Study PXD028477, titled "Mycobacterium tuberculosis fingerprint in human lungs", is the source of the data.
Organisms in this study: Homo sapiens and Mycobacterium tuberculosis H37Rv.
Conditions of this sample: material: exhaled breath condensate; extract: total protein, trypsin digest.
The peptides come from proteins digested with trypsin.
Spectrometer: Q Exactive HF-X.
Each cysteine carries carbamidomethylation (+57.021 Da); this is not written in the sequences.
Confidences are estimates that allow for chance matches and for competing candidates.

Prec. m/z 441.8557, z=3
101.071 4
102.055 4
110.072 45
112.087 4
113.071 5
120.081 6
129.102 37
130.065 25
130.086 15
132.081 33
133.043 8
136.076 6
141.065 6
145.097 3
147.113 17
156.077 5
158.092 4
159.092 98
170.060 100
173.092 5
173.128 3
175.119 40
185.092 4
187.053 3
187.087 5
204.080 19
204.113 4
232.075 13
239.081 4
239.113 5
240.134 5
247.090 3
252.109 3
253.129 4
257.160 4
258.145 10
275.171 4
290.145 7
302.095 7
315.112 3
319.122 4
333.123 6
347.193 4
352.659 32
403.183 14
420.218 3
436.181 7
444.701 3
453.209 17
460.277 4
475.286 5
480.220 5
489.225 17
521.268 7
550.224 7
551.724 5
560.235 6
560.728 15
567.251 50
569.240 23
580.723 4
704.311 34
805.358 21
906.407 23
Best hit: WCATTHNYDR (0.99)
Mods: only the fixed ones; Elemental formula: C56H78N18O18S; Monoisotopic mass: 1322.5462 Da; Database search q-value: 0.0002; From protein: Hepatocyte growth factor activator serine protease (HGFAC, Q04756); Species: Homo sapiens; Residues whose order the peaks leave open: none
Ion assignments: 110.072 -> Imm-H, 112.087 -> Imm-R-17, 133.043 -> Imm-C(cam), 136.076 -> Imm-Y, 145.097 -> internal-AT-28, 158.092 -> y1-17, 159.092 -> Imm-W, 173.092 -> internal-AT, 175.119 -> y1, 204.080 -> internal-CA-28, 232.075 -> internal-CA, 239.113 -> internal-TH, 252.109 -> internal-HN, 290.145 -> y2, 315.112 -> internal-CAT-18, 319.122 -> a2, 333.123 -> internal-CAT, 352.659 -> y5^2+, 403.183 -> y6^2+, 436.181 -> b7^2+, 444.701 -> y7-18^2+, 453.209 -> y3, 480.220 -> y8-18^2+, 489.225 -> y8^2+, 550.224 -> y4-17, 560.235 -> y9-18^2+, 560.728 -> y9-17^2+, 567.251 -> y4, 569.240 -> y9^2+, 704.311 -> y5, 805.358 -> y6, 906.407 -> y7